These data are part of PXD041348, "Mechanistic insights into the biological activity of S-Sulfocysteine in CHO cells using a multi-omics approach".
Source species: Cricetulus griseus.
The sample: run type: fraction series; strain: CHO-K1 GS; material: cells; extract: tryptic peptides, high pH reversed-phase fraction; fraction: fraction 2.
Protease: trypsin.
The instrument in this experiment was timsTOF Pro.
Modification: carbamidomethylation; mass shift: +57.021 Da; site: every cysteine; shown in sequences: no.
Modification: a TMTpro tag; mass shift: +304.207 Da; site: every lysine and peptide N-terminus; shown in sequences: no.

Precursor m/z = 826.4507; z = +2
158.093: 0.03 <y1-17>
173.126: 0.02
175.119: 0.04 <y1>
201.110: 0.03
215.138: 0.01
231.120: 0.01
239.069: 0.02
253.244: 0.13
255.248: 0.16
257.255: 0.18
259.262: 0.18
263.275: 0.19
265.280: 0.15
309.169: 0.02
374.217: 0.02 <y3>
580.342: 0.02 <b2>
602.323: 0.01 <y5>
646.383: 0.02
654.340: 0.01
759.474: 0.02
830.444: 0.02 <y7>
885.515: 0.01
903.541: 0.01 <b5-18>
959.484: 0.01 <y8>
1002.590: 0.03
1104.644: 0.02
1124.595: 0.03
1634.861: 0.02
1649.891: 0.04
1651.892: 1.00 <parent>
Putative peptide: QFLEVELDQAR (probable, 90%)
Formula: C67[13C]7H119N17[15N]2O23
Monoisotopic mass: 1650.8902 Da
Precursor neutral mass: 1650.887 Da
Order taken from the database: Q1-F2, V5-E6, L7-D8, Q9-A10